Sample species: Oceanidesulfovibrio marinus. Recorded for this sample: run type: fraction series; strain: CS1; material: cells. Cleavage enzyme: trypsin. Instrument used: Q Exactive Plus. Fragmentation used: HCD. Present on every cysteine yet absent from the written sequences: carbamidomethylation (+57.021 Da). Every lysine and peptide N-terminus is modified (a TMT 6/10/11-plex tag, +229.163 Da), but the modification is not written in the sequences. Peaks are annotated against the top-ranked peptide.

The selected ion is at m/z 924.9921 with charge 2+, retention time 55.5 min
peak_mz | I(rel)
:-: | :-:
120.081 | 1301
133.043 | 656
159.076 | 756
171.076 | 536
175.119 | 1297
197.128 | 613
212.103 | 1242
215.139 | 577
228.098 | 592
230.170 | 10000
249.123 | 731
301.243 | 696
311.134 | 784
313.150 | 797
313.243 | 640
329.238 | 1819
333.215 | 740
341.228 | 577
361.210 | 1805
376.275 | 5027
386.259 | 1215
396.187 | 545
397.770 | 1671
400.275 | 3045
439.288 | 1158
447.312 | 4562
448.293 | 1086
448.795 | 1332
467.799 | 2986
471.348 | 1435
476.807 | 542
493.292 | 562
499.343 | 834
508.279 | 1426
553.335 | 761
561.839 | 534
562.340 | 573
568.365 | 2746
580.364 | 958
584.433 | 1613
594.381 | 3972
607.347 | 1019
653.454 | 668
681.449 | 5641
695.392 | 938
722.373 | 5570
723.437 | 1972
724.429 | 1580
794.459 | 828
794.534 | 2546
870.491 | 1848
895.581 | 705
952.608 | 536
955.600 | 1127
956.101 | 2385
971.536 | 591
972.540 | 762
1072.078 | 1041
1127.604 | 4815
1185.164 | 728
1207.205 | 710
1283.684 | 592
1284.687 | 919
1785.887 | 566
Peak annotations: immonium F at 120.08, y1 at 175.12, tag ion at 230.17, a1 at 333.22, b1 at 361.21, b2 at 508.28, b3 at 607.35, b4 at 722.37, y10 at 1127.60
Plausible peptides:
1. MFVDPEESLANVLR - 70%